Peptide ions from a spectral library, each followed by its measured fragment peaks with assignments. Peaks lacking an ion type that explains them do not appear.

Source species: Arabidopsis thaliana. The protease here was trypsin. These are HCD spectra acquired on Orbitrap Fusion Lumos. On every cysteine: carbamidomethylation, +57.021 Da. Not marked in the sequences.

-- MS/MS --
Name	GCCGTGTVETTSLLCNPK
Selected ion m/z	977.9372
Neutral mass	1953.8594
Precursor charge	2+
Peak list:
mz=190.0638, h=11, annotation=a2
mz=218.0587, h=47, annotation=b2
mz=226.1535, h=8, annotation=y2-H2O
mz=244.1649, h=52, annotation=y2
mz=275.0805, h=13, annotation=int(CN)
mz=301.0962, h=18, annotation=int(CGT-H2O)
mz=319.1062, h=26, annotation=int(CGT)
mz=321.0677, h=7, annotation=int(CC)
mz=341.1813, h=20, annotation=y3-NH3
mz=358.2077, h=38, annotation=y3
mz=376.1280, h=11, annotation=int(CGTG)
mz=378.0898, h=17, annotation=b3
mz=435.1124, h=7, annotation=b4
mz=501.2126, h=14, annotation=y4-NH3
mz=518.1487, h=11, annotation=b5-H2O
mz=518.2383, h=66, annotation=y4
mz=536.1567, h=11, annotation=b5
mz=575.1710, h=9, annotation=b6-H2O
mz=614.2913, h=6, annotation=y5-NH3
mz=631.3227, h=54, annotation=y5
mz=676.2179, h=15, annotation=b7-H2O
mz=744.4086, h=21, annotation=y6
mz=775.2861, h=11, annotation=b8-H2O
mz=831.4363, h=43, annotation=y7
mz=932.4852, h=39, annotation=y8
mz=968.9213, h=8, annotation=p-H2O^2+
mz=1033.5321, h=66, annotation=y9
mz=1144.5599, h=12, annotation=y10-H2O
mz=1162.5730, h=100, annotation=y10
mz=1261.6416, h=55, annotation=y11
mz=1362.6857, h=25, annotation=y12
mz=1401.6952, h=10, annotation=y13-H2O
mz=1419.7053, h=59, annotation=y13
mz=1520.7590, h=15, annotation=y14
mz=1577.7708, h=22, annotation=y15
mz=1737.7957, h=7, annotation=y16
Confidence: very high, 99%

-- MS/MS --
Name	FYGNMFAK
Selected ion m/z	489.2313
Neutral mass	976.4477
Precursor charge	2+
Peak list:
mz=104.0528, h=12, annotation=immonium M
mz=120.0808, h=62, annotation=immonium F
mz=129.1023, h=5, annotation=y1-H2O
mz=130.0862, h=3, annotation=y1-NH3
mz=136.0757, h=100, annotation=immonium Y
mz=147.1129, h=6, annotation=y1
mz=172.0715, h=3, annotation=int(GN)
mz=200.1396, h=2, annotation=y2-H2O
mz=201.1236, h=2, annotation=y2-NH3
mz=218.1502, h=6, annotation=y2
mz=283.1446, h=35, annotation=a2
mz=303.1127, h=8, annotation=int(GNM)
mz=311.1393, h=3, annotation=b2
mz=335.1356, h=3, annotation=int(YGN)
mz=365.2185, h=7, annotation=y3
mz=450.1827, h=3, annotation=int(GNMF)
mz=496.2607, h=3, annotation=y4
mz=610.3023, h=2, annotation=y5
mz=667.3243, h=37, annotation=y6
mz=830.3882, h=16, annotation=y7
Confidence: very high, 99%

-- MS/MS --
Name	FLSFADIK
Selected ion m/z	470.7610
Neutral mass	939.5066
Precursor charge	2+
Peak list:
mz=120.0808, h=100, annotation=immonium F
mz=129.1023, h=11, annotation=y1-H2O
mz=130.0863, h=4, annotation=y1-NH3
mz=147.1129, h=11, annotation=y1
mz=173.1285, h=4, annotation=int(LS-CO)
mz=183.1128, h=1, annotation=int(LS-H2O)
mz=201.1235, h=5, annotation=int(LS)
mz=207.1130, h=7, annotation=int(SF-CO)
mz=233.1650, h=83, annotation=a2
mz=235.1080, h=13, annotation=int(SF)
mz=242.1867, h=3, annotation=y2-H2O
mz=260.1971, h=31, annotation=y2
mz=261.1601, h=16, annotation=b2
mz=306.1454, h=5, annotation=int(SFA)
mz=330.1817, h=2, annotation=b3-H2O
mz=334.1401, h=5, annotation=int(FAD)
mz=348.1927, h=2, annotation=b3
mz=375.2241, h=7, annotation=y3
mz=419.2276, h=2, annotation=int(LSFA)
mz=421.1724, h=27, annotation=int(SFAD)
mz=446.2620, h=10, annotation=y4
mz=593.3304, h=7, annotation=y5
mz=662.3510, h=3, annotation=y6-H2O
mz=663.3288, h=2, annotation=y6-NH3
mz=680.3621, h=76, annotation=y6
mz=775.4337, h=2, annotation=y7-H2O
mz=793.4459, h=15, annotation=y7
Confidence: very high, 99%